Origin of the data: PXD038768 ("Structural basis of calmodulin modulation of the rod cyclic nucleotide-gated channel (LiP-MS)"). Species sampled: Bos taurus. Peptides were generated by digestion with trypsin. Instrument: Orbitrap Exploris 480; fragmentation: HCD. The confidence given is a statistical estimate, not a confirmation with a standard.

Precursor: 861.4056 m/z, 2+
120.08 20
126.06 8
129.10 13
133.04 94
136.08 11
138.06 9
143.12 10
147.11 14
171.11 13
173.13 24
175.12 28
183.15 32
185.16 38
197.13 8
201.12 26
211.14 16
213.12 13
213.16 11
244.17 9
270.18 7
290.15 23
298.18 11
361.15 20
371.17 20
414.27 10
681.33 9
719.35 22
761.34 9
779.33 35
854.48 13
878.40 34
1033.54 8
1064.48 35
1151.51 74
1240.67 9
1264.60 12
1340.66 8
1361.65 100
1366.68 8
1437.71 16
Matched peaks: {"175.12": "y1 +R", "290.15": "y2 +D", "779.33": "y6", "878.40": "y7 +V", "1064.48": "y8 +W", "1151.51": "y9 +S", "1264.60": "y10 +I", "1361.65": "y11 +P", "681.33": "y11²⁺", "761.34": "y12²⁺ +C[Carbamidomethyl]", "201.12": "b2 +SL", "361.15": "b3 +C[Carbamidomethyl]", "173.13": "a2", "183.15": "internal-PI-CO", "211.14": "internal-PI", "298.18": "internal-PIS", "371.17": "internal-LC[Carbamidomethyl]P", "133.04": "imm. C(cam)"}
First choice: SLC[Carbamidomethyl]PISWVSTWDDR
Certainty: very likely, 90%
Close rivals: none close
Mods: carbamidomethylation on C3 | Chemical formula: C76H112N20O24S | Calculated monoisotopic mass: 1720.7879 Da | Intensity explained: 69% | Cleavages seen: 9 of 13 | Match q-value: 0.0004 | Taxon: Bos taurus | Precursor neutral mass: 1720.797 Da | Residues whose order the peaks leave open: S1-L2, S9-D12